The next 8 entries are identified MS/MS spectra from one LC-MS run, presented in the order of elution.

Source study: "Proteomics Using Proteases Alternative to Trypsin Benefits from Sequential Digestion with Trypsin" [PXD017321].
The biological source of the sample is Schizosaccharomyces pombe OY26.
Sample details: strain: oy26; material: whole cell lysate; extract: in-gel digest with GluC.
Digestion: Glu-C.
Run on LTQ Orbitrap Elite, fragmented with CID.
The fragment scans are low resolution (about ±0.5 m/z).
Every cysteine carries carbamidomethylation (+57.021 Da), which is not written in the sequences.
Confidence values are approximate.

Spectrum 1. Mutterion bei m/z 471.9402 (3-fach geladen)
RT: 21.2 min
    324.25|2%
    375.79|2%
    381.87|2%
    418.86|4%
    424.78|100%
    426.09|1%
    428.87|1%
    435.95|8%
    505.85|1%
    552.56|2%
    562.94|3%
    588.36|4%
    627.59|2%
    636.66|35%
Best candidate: AAPAKKAEKKKDE
Posterior probability: 90%
Chemical formula: C61H108N18O20 | Intensity explained: 25% | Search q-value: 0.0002
Ions assigned:
    324.25|2% y5 2+
    375.79|2% ?
    381.87|2% ?
    418.86|4% ?
    424.78|100% ?
    426.09|1% ?
    428.87|1% ?
    435.95|8% ?
    505.85|1% ?
    552.56|2% y9 2+
    562.94|3% ?
    588.36|4% ?
    627.59|2% y11-H2O 2+
    636.66|35% y11 2+

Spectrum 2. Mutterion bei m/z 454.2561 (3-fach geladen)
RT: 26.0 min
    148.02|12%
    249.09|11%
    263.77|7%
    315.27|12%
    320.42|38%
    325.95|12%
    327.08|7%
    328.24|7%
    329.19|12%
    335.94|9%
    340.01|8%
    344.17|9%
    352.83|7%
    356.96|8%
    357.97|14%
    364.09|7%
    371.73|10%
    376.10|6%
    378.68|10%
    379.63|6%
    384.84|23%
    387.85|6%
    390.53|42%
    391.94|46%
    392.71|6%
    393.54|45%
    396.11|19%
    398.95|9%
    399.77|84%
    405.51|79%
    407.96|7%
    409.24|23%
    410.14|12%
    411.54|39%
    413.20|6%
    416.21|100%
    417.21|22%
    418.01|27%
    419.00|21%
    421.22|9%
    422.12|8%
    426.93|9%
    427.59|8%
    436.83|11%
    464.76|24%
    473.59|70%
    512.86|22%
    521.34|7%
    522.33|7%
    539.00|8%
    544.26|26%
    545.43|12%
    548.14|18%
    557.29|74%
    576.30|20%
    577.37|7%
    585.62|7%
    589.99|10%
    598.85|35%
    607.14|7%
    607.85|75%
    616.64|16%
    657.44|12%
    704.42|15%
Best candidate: RSGDKLKKQATE
Posterior probability: 99%
Chemical formula: C56H101N19O20 | Intensity explained: 47% | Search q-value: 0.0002
Ions assigned:
    148.02|12% y1
    249.09|11% y2
    263.77|7% ?
    315.27|12% ?
    320.42|38% ?
    325.95|12% ?
    327.08|7% ?
    328.24|7% ?
    329.19|12% b6 2+
    335.94|9% ?
    340.01|8% ?
    344.17|9% ?
    352.83|7% y6 2+
    356.96|8% ?
    357.97|14% ?
    364.09|7% ?
    371.73|10% ?
    376.10|6% ?
    378.68|10% ?
    379.63|6% ?
    384.84|23% ?
    387.85|6% ?
    390.53|42% ?
    391.94|46% ?
    392.71|6% ?
    393.54|45% b7 2+
    396.11|19% ?
    398.95|9% ?
    399.77|84% ?
    405.51|79% b11 3+
    407.96|7% ?
    409.24|23% y7 2+
    410.14|12% ?
    411.54|39% ?
    413.20|6% ?
    416.21|100% b4
    417.21|22% b4 isotope
    418.01|27% ?
    419.00|21% ?
    421.22|9% ?
    422.12|8% ?
    426.93|9% ?
    427.59|8% ?
    436.83|11% ?
    464.76|24% ?
    473.59|70% y8 2+
    512.86|22% ?
    521.34|7% b9 2+
    522.33|7% ?
    539.00|8% ?
    544.26|26% b5
    545.43|12% b5 isotope
    548.14|18% ?
    557.29|74% b10 2+
    576.30|20% y5
    577.37|7% y5 isotope
    585.62|7% ?
    589.99|10% ?
    598.85|35% ?
    607.14|7% ?
    607.85|75% b11 2+
    616.64|16% ?
    657.44|12% b6
    704.42|15% y6

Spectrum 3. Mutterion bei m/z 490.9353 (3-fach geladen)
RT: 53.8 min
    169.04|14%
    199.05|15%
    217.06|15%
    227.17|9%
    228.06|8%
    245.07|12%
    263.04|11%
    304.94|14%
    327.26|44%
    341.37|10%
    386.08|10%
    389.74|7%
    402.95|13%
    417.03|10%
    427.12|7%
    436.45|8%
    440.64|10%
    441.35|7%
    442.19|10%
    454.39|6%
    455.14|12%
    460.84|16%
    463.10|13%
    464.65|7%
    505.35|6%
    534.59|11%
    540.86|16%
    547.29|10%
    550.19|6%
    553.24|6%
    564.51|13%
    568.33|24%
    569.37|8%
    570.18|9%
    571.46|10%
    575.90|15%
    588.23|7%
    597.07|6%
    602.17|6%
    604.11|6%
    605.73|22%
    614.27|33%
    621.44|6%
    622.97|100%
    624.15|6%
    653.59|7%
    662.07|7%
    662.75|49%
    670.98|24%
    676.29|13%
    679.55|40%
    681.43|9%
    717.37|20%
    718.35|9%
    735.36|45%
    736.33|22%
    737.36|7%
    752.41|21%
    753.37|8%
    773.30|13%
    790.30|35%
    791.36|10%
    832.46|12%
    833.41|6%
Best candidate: ILKNVLNERENE
Posterior probability: 99%
Chemical formula: C62H107N19O22 | Intensity explained: 44% | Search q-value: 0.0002
Ions assigned:
    169.04|14% ?
    199.05|15% ?
    217.06|15% ?
    227.17|9% b2
    228.06|8% ?
    245.07|12% y2-NH3
    263.04|11% ?
    304.94|14% ?
    327.26|44% a3
    341.37|10% b6 2+
    386.08|10% ?
    389.74|7% ?
    402.95|13% ?
    417.03|10% ?
    427.12|7% ?
    436.45|8% ?
    440.64|10% ?
    441.35|7% ?
    442.19|10% ?
    454.39|6% ?
    455.14|12% ?
    460.84|16% ?
    463.10|13% b8 2+
    464.65|7% ?
    505.35|6% ?
    534.59|11% ?
    540.86|16% b9 2+
    547.29|10% y4
    550.19|6% ?
    553.24|6% ?
    564.51|13% ?
    568.33|24% b5
    569.37|8% b5 isotope
    570.18|9% ?
    571.46|10% ?
    575.90|15% ?
    588.23|7% ?
    597.07|6% ?
    602.17|6% ?
    604.11|6% ?
    605.73|22% b10 2+
    614.27|33% ?
    621.44|6% ?
    622.97|100% y10 2+
    624.15|6% ?
    653.59|7% ?
    662.07|7% ?
    662.75|49% b11 2+
    670.98|24% ?
    676.29|13% y5
    679.55|40% y11 2+
    681.43|9% b6
    717.37|20% ?
    718.35|9% ?
    735.36|45% ?
    736.33|22% ?
    737.36|7% ?
    752.41|21% ?
    753.37|8% ?
    773.30|13% ?
    790.30|35% y6
    791.36|10% y6 isotope
    832.46|12% ?
    833.41|6% ?

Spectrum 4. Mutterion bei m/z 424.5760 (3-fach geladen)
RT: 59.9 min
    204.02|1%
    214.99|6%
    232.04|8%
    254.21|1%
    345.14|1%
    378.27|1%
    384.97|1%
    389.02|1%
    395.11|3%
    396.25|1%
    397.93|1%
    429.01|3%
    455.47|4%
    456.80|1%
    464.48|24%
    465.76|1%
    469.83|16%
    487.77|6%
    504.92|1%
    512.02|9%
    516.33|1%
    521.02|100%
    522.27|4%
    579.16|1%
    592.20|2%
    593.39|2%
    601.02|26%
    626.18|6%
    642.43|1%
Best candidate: ACIATLKRLPE
Posterior probability: 99%
Chemical formula: C55H98N16O16S | Intensity explained: 74% | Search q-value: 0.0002
Ions assigned:
    204.02|1% ?
    214.99|6% ?
    232.04|8% b2
    254.21|1% ?
    345.14|1% ?
    378.27|1% ?
    384.97|1% ?
    389.02|1% ?
    395.11|3% ?
    396.25|1% ?
    397.93|1% ?
    429.01|3% y7 2+
    455.47|4% y8-H2O 2+
    456.80|1% ?
    464.48|24% y8 2+
    465.76|1% ?
    469.83|16% ?
    487.77|6% ?
    504.92|1% ?
    512.02|9% y9-H2O 2+
    516.33|1% ?
    521.02|100% y9 2+
    522.27|4% ?
    579.16|1% ?
    592.20|2% ?
    593.39|2% ?
    601.02|26% y10 2+
    626.18|6% ?
    642.43|1% ?

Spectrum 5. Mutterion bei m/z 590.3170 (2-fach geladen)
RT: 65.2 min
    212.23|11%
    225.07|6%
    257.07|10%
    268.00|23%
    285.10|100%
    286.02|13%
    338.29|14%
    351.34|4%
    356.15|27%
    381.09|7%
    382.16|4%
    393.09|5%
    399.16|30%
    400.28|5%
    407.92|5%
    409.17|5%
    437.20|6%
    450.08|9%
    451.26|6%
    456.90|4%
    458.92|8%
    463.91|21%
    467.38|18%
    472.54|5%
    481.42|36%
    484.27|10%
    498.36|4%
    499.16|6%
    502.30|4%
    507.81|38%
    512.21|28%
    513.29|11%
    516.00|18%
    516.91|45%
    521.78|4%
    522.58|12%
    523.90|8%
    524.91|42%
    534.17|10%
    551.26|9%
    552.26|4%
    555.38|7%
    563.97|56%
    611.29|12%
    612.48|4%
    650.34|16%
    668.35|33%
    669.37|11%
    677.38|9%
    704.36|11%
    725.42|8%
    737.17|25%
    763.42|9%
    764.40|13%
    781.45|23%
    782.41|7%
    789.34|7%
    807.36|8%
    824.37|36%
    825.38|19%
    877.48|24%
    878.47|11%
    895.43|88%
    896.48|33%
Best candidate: FHNIVNVHSL
Posterior probability: 99%
Chemical formula: C54H82N16O14 | Intensity explained: 64% | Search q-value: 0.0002
Ions assigned:
    212.23|11% ?
    225.07|6% ?
    257.07|10% a2
    268.00|23% ?
    285.10|100% b2
    286.02|13% ?
    338.29|14% ?
    351.34|4% ?
    356.15|27% y3
    381.09|7% b3-H2O
    382.16|4% ?
    393.09|5% ?
    399.16|30% b3
    400.28|5% b3 isotope
    407.92|5% ?
    409.17|5% ?
    437.20|6% y4-H2O
    450.08|9% ?
    451.26|6% ?
    456.90|4% ?
    458.92|8% ?
    463.91|21% ?
    467.38|18% ?
    472.54|5% ?
    481.42|36% b8 2+
    484.27|10% a4
    498.36|4% ?
    499.16|6% ?
    502.30|4% ?
    507.81|38% ?
    512.21|28% b4
    513.29|11% b4 isotope
    516.00|18% ?
    516.91|45% y9 2+
    521.78|4% ?
    522.58|12% ?
    523.90|8% ?
    524.91|42% b9 2+
    534.17|10% ?
    551.26|9% y5-H2O
    552.26|4% ?
    555.38|7% ?
    563.97|56% ?
    611.29|12% b5
    612.48|4% b5 isotope
    650.34|16% y6-H2O
    668.35|33% y6
    669.37|11% y6 isotope
    677.38|9% ?
    704.36|11% ?
    725.42|8% b6
    737.17|25% ?
    763.42|9% y7-H2O
    764.40|13% y7-NH3
    781.45|23% y7
    782.41|7% y7 isotope
    789.34|7% ?
    807.36|8% b7-NH3
    824.37|36% b7
    825.38|19% b7 isotope
    877.48|24% y8-H2O
    878.47|11% ?
    895.43|88% y8
    896.48|33% y8 isotope

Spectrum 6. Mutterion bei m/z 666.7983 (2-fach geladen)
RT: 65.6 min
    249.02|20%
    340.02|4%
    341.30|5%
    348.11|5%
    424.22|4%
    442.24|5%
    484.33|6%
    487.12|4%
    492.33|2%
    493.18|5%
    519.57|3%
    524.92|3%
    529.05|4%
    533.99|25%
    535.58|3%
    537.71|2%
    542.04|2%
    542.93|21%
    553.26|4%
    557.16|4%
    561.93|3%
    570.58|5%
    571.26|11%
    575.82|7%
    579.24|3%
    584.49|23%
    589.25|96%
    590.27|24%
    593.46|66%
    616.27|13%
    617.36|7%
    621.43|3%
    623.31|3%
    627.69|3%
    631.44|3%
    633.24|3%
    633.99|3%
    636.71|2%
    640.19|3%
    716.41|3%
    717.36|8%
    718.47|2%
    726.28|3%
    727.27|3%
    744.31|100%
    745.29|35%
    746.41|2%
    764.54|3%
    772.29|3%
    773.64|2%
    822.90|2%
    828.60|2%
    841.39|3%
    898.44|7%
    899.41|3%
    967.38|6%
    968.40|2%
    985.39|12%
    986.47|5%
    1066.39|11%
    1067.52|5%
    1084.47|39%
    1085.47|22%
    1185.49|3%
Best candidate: AMHFEQPGSVTE
Posterior probability: 99%
Chemical formula: C57H85N15O20S | Intensity explained: 79% | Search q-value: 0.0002
Ions assigned:
    249.02|20% y2
    340.02|4% ?
    341.30|5% ?
    348.11|5% y3
    424.22|4% ?
    442.24|5% ?
    484.33|6% ?
    487.12|4% b4
    492.33|2% y5
    493.18|5% ?
    519.57|3% ?
    524.92|3% ?
    529.05|4% ?
    533.99|25% ?
    535.58|3% ?
    537.71|2% ?
    542.04|2% ?
    542.93|21% b10 2+
    553.26|4% ?
    557.16|4% ?
    561.93|3% ?
    570.58|5% ?
    571.26|11% y6-H2O
    575.82|7% ?
    579.24|3% ?
    584.49|23% b11-H2O 2+
    589.25|96% y6
    590.27|24% y6 isotope
    593.46|66% b11 2+
    616.27|13% b5
    617.36|7% b5 isotope
    621.43|3% ?
    623.31|3% ?
    627.69|3% ?
    631.44|3% ?
    633.24|3% ?
    633.99|3% ?
    636.71|2% ?
    640.19|3% ?
    716.41|3% ?
    717.36|8% y7
    718.47|2% y7 isotope
    726.28|3% b6-H2O
    727.27|3% b6-NH3
    744.31|100% b6
    745.29|35% b6 isotope
    746.41|2% ?
    764.54|3% ?
    772.29|3% ?
    773.64|2% ?
    822.90|2% ?
    828.60|2% ?
    841.39|3% b7
    898.44|7% b8
    899.41|3% b8 isotope
    967.38|6% b9-H2O
    968.40|2% ?
    985.39|12% b9
    986.47|5% b9 isotope
    1066.39|11% b10-H2O
    1067.52|5% ?
    1084.47|39% b10
    1085.47|22% b10 isotope
    1185.49|3% b11

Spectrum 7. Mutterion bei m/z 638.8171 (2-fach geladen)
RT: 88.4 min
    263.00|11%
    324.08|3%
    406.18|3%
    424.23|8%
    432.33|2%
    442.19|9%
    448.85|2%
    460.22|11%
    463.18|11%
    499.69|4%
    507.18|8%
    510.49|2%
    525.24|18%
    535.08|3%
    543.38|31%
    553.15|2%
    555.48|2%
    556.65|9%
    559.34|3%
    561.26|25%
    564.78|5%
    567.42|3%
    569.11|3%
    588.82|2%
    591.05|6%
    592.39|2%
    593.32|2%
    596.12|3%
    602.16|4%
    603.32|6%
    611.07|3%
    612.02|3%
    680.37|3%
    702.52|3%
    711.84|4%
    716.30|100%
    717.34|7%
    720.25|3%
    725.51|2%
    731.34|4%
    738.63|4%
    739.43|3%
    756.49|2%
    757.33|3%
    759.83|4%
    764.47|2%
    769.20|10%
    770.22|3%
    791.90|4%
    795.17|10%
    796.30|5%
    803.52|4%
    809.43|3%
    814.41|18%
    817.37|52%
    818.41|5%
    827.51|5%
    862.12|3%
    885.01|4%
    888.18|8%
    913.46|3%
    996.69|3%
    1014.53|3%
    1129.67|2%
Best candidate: ATSSLTPGVSLDE
Posterior probability: 90%
Chemical formula: C53H89N13O23 | Intensity explained: 57% | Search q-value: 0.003
Ions assigned:
    263.00|11% y2
    324.08|3% ?
    406.18|3% ?
    424.23|8% ?
    432.33|2% ?
    442.19|9% b5-H2O
    448.85|2% ?
    460.22|11% b5
    463.18|11% y4
    499.69|4% ?
    507.18|8% ?
    510.49|2% ?
    525.24|18% ?
    535.08|3% ?
    543.38|31% b6-H2O
    553.15|2% ?
    555.48|2% ?
    556.65|9% ?
    559.34|3% ?
    561.26|25% b6
    564.78|5% ?
    567.42|3% ?
    569.11|3% ?
    588.82|2% ?
    591.05|6% ?
    592.39|2% ?
    593.32|2% ?
    596.12|3% ?
    602.16|4% ?
    603.32|6% ?
    611.07|3% ?
    612.02|3% ?
    680.37|3% ?
    702.52|3% ?
    711.84|4% ?
    716.30|100% y7
    717.34|7% y7 isotope
    720.25|3% ?
    725.51|2% ?
    731.34|4% ?
    738.63|4% ?
    739.43|3% ?
    756.49|2% ?
    757.33|3% ?
    759.83|4% ?
    764.47|2% ?
    769.20|10% ?
    770.22|3% ?
    791.90|4% ?
    795.17|10% ?
    796.30|5% ?
    803.52|4% ?
    809.43|3% ?
    814.41|18% b9
    817.37|52% y8
    818.41|5% y8 isotope
    827.51|5% ?
    862.12|3% ?
    885.01|4% ?
    888.18|8% ?
    913.46|3% ?
    996.69|3% ?
    1014.53|3% b11
    1129.67|2% b12

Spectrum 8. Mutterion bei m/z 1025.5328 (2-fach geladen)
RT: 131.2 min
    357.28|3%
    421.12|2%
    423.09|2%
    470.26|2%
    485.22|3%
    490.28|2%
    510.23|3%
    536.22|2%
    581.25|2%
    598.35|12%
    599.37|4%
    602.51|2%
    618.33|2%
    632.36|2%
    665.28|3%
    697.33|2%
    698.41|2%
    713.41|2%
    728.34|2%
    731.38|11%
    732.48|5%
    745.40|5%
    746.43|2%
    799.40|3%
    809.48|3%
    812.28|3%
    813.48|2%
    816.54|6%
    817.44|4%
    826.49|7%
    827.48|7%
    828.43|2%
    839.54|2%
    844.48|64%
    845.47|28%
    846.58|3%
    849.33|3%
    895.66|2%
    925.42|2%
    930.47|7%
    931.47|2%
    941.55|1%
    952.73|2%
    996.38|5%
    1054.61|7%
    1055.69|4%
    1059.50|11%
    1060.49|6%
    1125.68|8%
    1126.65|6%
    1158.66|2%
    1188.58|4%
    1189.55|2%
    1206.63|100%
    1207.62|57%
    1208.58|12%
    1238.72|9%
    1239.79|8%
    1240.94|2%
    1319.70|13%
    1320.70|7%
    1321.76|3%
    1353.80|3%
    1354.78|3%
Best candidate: VFKDQIIPLAIDCFLEE
Posterior probability: 99%
Chemical formula: C95H148N20O28S | Intensity explained: 77% | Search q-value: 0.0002
Ions assigned:
    357.28|3% b3-H2O
    421.12|2% ?
    423.09|2% ?
    470.26|2% ?
    485.22|3% ?
    490.28|2% b4
    510.23|3% ?
    536.22|2% ?
    581.25|2% ?
    598.35|12% ?
    599.37|4% ?
    602.51|2% ?
    618.33|2% b5
    632.36|2% ?
    665.28|3% ?
    697.33|2% y5
    698.41|2% ?
    713.41|2% b6-H2O
    728.34|2% ?
    731.38|11% b6
    732.48|5% b6 isotope
    745.40|5% ?
    746.43|2% ?
    799.40|3% ?
    809.48|3% ?
    812.28|3% y6
    813.48|2% y6 isotope
    816.54|6% a7
    817.44|4% ?
    826.49|7% b7-H2O
    827.48|7% b7-NH3
    828.43|2% b7-NH3 isotope
    839.54|2% ?
    844.48|64% b7
    845.47|28% b7 isotope
    846.58|3% ?
    849.33|3% ?
    895.66|2% ?
    925.42|2% y7
    930.47|7% ?
    931.47|2% ?
    941.55|1% b8
    952.73|2% ?
    996.38|5% y8
    1054.61|7% b9
    1055.69|4% b9 isotope
    1059.50|11% ?
    1060.49|6% ?
    1125.68|8% b10
    1126.65|6% b10 isotope
    1158.66|2% ?
    1188.58|4% y10-H2O
    1189.55|2% y10-H2O isotope
    1206.63|100% y10
    1207.62|57% y10 isotope
    1208.58|12% ?
    1238.72|9% b11
    1239.79|8% b11 isotope
    1240.94|2% ?
    1319.70|13% y11
    1320.70|7% y11 isotope
    1321.76|3% ?
    1353.80|3% b12
    1354.78|3% b12 isotope